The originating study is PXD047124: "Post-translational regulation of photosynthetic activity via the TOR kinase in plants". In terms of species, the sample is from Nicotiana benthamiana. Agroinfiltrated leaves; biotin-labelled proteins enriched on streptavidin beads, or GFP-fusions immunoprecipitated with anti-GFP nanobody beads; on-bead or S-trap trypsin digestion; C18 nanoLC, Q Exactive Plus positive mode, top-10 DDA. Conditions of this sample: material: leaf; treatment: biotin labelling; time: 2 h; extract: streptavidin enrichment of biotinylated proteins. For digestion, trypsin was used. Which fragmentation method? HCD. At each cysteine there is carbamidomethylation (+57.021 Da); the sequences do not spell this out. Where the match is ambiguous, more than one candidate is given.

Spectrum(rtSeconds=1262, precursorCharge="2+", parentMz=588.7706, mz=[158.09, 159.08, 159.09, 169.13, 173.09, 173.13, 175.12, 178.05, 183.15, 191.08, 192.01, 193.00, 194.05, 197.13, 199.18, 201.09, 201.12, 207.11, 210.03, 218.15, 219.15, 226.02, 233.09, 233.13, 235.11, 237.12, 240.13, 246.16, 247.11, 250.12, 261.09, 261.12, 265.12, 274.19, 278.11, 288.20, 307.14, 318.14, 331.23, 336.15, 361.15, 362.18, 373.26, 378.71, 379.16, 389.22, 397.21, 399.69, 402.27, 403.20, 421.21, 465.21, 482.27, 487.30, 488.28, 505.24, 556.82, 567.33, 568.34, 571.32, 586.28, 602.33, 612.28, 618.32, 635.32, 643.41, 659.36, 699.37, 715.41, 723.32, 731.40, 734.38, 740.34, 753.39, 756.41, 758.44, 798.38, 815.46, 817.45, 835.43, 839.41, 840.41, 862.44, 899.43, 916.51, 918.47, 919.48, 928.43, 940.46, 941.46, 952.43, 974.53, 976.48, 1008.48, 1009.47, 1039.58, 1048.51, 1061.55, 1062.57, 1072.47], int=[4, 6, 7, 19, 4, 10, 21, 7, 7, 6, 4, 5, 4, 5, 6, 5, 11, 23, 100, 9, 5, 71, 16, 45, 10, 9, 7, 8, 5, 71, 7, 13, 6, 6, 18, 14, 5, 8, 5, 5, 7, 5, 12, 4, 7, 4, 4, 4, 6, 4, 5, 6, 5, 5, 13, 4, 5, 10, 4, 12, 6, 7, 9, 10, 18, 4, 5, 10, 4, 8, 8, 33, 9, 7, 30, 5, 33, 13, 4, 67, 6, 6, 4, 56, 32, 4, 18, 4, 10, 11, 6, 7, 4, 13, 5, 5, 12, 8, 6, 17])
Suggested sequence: NYTYM[+15.9949]DVVR
ID confidence: near certain
Modified residues: oxidation on M5 | Formula: C51H77N13O17S | Calculated monoisotopic mass: 1175.5281 Da | Precursor error: -1.2 ppm | Share of listed intensity explained: 31% | Backbone bonds with an ion: 7 of 8
Fragment matches: {"158.09": "y1-NH3", "175.12": "y1", "250.12": "a2", "261.09": "b2-NH3", "274.19": "y2", "278.11": "b2", "361.15": "b3-H2O", "373.26": "y3", "379.16": "b3", "399.69": "y6++", "488.28": "y4", "571.32": "y5-CH4SO", "635.32": "y5", "734.38": "y6-CH4SO", "798.38": "y6", "835.43": "y7-CH4SO", "899.43": "y7"}
Likely co-fragmented peptide: AYTVQFGTCK (2+, m/z 587.78): b2 235.11, y2 307.14, b3 336.15, y4 465.21, y5 612.28, y6 740.34, y7 839.41, y8 940.46